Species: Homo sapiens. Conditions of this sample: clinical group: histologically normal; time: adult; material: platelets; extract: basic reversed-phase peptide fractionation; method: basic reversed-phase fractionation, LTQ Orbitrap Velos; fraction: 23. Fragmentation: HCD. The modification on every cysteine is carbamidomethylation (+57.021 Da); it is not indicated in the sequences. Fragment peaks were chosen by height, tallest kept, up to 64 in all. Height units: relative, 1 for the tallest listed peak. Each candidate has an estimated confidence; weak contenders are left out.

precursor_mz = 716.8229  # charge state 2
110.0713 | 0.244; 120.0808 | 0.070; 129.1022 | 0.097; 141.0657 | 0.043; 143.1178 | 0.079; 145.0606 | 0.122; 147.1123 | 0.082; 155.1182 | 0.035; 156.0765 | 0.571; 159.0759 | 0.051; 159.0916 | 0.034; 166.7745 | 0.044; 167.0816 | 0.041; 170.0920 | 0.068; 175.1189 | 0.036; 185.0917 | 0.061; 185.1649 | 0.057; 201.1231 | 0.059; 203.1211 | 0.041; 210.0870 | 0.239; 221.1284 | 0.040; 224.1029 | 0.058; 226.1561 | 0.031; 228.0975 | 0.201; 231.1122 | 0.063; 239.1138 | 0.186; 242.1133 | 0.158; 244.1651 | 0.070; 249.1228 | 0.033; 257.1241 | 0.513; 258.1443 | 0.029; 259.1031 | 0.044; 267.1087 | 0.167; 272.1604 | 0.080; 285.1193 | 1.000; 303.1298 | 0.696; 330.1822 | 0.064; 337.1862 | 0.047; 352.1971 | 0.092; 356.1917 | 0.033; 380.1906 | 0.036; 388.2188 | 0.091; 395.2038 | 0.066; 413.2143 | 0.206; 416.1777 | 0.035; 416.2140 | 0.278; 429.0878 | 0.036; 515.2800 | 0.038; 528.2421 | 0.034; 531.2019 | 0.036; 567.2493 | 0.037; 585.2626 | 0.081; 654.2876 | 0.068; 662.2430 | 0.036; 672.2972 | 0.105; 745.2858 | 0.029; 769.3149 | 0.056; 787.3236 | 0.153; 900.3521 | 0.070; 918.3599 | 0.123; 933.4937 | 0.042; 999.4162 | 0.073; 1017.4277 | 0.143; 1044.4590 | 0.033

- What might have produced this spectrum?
  (carb)-TTGIVMDSGDGVTH [0.99]

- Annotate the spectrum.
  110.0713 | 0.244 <immonium H>; 120.0808 | 0.070 <?>; 129.1022 | 0.097 <?>; 141.0657 | 0.043 <int TG-H2O>; 143.1178 | 0.079 <?>; 145.0606 | 0.122 <b1+>; 147.1123 | 0.082 <?>; 155.1182 | 0.035 <?>; 156.0765 | 0.571 <y1+>; 159.0759 | 0.051 <int TG>; 159.0916 | 0.034 <?>; 166.7745 | 0.044 <?>; 167.0816 | 0.041 <?>; 170.0920 | 0.068 <?>; 175.1189 | 0.036 <?>; 185.0917 | 0.061 <?>; 185.1649 | 0.057 <?>; 201.1231 | 0.059 <int VT>; 203.1211 | 0.041 <?>; 210.0870 | 0.239 <?>; 221.1284 | 0.040 <?>; 224.1029 | 0.058 <?>; 226.1561 | 0.031 <?>; 228.0975 | 0.201 <b2-H2O+>; 231.1122 | 0.063 <?>; 239.1138 | 0.186 <y2-H2O+>; 242.1133 | 0.158 <?>; 244.1651 | 0.070 <?>; 249.1228 | 0.033 <?>; 257.1241 | 0.513 <y2+>; 258.1443 | 0.029 <int GVT>; 259.1031 | 0.044 <?>; 267.1087 | 0.167 <?>; 272.1604 | 0.080 <int TGI>; 285.1193 | 1.000 <b3-H2O+>; 303.1298 | 0.696 <b3+>; 330.1822 | 0.064 <?>; 337.1862 | 0.047 <?>; 352.1971 | 0.092 <?>; 356.1917 | 0.033 <y3+>; 380.1906 | 0.036 <?>; 388.2188 | 0.091 <a4+>; 395.2038 | 0.066 <y4-H2O+>; 413.2143 | 0.206 <y4+>; 416.1777 | 0.035 <?>; 416.2140 | 0.278 <b4+>; 429.0878 | 0.036 <?>; 515.2800 | 0.038 <b5+>; 528.2421 | 0.034 <y5+>; 531.2019 | 0.036 <?>; 567.2493 | 0.037 <y6-H2O+>; 585.2626 | 0.081 <y6+>; 654.2876 | 0.068 <y7-H2O+>; 662.2430 | 0.036 <?>; 672.2972 | 0.105 <y7+>; 745.2858 | 0.029 <?>; 769.3149 | 0.056 <y8-H2O+>; 787.3236 | 0.153 <y8+>; 900.3521 | 0.070 <y9-H2O+>; 918.3599 | 0.123 <y9+>; 933.4937 | 0.042 <?>; 999.4162 | 0.073 <y10-H2O+>; 1017.4277 | 0.143 <y10+>; 1044.4590 | 0.033 <?>